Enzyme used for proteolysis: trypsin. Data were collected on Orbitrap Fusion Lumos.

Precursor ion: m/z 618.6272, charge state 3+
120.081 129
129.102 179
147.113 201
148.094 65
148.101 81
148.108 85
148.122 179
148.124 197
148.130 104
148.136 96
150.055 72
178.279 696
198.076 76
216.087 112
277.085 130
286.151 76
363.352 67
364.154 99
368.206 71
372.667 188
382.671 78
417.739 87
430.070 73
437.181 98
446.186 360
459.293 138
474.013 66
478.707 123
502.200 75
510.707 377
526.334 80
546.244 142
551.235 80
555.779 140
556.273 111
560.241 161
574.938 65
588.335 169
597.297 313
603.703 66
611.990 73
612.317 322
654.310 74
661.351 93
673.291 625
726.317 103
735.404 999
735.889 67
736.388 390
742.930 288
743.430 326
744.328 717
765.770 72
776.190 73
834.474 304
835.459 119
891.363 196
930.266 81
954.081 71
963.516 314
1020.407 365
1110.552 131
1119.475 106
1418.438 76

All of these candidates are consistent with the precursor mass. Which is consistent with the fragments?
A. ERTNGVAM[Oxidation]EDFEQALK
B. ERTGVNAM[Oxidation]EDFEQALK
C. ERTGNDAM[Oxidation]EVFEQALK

Option C.

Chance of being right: 0.99
Peak assignments:
* 735.404 = y6
* 744.328 = b7
* 673.291 = b6
* 510.707 = b9++
* 1020.407 = b9
* 446.186 = b8++
* 963.516 = y8
* 597.297 = prec-CH4SO+++
* 834.474 = y7
* 147.113 = y1
* 891.363 = b8
* 372.667 = b7++
* 129.102 = y1-H2O
* 588.335 = y5
* 560.241 = b10++
* 555.779 = y9++
* 459.293 = y4
* 1110.552 = y9
* 277.085 = int M[Oxidation]E
* 120.081 = imm F
* 1119.475 = b10
* 726.317 = b7-H2O
* 364.154 = b7-NH3++
* 437.181 = b8-H2O++
* 417.739 = y7++
* 551.235 = b10-H2O++
* 286.151 = b2
* 368.206 = y6++